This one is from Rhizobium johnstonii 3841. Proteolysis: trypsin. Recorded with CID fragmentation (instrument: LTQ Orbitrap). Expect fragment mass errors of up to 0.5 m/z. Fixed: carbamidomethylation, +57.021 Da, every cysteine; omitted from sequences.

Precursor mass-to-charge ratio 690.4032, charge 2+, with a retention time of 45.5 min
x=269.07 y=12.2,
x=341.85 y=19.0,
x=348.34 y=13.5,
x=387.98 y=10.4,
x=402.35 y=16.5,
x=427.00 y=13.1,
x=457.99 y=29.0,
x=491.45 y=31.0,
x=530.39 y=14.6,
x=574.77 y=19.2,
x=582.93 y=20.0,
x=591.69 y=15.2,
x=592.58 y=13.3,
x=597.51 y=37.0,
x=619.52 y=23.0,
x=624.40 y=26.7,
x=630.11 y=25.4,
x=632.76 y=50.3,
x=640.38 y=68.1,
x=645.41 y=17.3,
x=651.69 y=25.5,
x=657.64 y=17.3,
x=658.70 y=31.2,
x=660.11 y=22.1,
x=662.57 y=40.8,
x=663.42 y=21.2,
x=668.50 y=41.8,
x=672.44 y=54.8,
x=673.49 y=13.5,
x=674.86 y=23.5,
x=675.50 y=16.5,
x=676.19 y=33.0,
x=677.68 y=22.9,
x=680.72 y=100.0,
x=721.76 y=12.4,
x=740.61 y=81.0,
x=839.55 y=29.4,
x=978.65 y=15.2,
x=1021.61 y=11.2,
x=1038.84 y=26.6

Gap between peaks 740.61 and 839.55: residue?
A difference of 98.94 is observed; it matches valine (V), residue mass 99.07.

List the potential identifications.
DLLAQVPLQNIR
Conf.: 0.98

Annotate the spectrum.
402.35 y3, 530.39 y4, 740.61 y6, 839.55 y7, 1038.84 y9, 632.76 y11^2, 640.38 b6, 978.65 b9, 1021.61 y9-NH3